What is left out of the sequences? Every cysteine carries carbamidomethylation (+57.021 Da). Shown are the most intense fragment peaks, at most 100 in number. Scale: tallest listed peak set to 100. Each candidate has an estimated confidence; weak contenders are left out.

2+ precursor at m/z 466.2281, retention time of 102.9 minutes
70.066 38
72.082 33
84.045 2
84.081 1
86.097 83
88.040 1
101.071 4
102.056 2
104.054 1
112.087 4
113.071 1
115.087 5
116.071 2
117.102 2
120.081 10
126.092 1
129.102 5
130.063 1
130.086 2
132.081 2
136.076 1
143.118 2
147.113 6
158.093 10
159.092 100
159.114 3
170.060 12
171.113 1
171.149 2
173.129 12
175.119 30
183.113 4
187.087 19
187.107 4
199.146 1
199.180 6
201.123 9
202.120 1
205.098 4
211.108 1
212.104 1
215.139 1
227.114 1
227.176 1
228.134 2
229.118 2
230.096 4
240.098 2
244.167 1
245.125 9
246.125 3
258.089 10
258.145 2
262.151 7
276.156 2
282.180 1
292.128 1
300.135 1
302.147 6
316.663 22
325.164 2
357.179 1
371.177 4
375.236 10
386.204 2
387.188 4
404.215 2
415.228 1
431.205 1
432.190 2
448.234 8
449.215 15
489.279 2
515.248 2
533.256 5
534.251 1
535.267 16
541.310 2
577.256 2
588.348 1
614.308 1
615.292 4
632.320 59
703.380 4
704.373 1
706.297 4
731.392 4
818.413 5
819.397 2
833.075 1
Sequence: [+42.0106]-AWPCISR
Match confidence: confident, 99%
PTMs: acetylation on the N-terminus
Mass error: +3.7 ppm
Bonds covered: 5 of 6
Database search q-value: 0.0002
Protein's organism: Felis catus
Neutral mass: 930.442 Da
Residues whose order the peaks leave open: A1-W2
Matched peaks:
159.092 → Imm-W
86.097 → Imm-L/I
632.320 → y5+
70.066 → Imm-P
175.119 → y1+
316.663 → y5++
535.267 → y4+
173.129 → IS-CO internal
375.236 → y3+
158.093 → y1-NH3+
245.125 → y2-NH3+
201.123 → IS internal
262.151 → y2+
183.113 → IS-H2O internal
112.087 → Imm-R-NH3
615.292 → y5-NH3+
371.177 → PCI internal
614.308 → y5-H2O+
300.135 → b2+

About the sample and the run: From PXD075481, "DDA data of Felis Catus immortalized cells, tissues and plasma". In terms of species, the sample is from Felis catus. The sample: material: brain tissue; health: healthy. Digested with trypsin. Fragmentation was carried out by HCD, with Q Exactive HF as the instrument.